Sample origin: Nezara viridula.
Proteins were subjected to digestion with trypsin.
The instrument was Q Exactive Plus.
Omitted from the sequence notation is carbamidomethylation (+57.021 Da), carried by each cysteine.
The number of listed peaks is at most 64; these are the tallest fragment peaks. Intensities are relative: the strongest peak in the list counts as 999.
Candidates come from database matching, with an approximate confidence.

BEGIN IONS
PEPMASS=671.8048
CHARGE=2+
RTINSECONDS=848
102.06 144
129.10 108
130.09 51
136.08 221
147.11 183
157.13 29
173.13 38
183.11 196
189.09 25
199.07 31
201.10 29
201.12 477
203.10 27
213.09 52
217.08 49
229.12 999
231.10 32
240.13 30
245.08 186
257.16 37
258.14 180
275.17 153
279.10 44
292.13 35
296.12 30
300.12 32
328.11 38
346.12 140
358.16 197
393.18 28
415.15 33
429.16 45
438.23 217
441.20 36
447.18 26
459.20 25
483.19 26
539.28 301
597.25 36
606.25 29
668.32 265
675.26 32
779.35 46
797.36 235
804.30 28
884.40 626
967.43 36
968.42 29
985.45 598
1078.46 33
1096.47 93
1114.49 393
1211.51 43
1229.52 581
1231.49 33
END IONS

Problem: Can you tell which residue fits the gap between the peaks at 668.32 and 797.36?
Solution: Gap 129.04: glutamate (E), residue mass 129.04.

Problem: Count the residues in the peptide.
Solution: Its length is 11 residues.

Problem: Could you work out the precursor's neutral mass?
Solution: It is 1341.595 Da, since (m/z − 1.00728) × 2 gives that value.

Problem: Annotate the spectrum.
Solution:
147.11,y1 +K
275.17,y2 +Q
438.23,y3 +Y
539.28,y4 +T
668.32,y5 +E
797.36,y6 +E
884.40,y7 +S
985.45,y8 +T
1114.49,y9 +E
1229.52,y10 +D
229.12,b2 +ID
358.16,b3 +E
459.20,b4 +T
129.10,y1-H2O
130.09,y1-NH3
257.16,y2-H2O
258.14,y2-NH3
779.35,y6-H2O
967.43,y8-H2O
968.42,y8-NH3
1096.47,y9-H2O
1211.51,y10-H2O
441.20,b4-H2O
201.12,a2
189.09,int(TS)
199.07,int(SE-H2O)
203.10,int(ET-CO)
213.09,int(ET-H2O)
217.08,int(SE)
231.10,int(ET)
245.08,int(DE)
292.13,int(YQ)
328.11,int(DET-H2O)
346.12,int(DET)
393.18,int(TYQ)
102.06,immonium E
136.08,immonium Y

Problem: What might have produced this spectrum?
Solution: {"IDETSEETYQK": 0.99}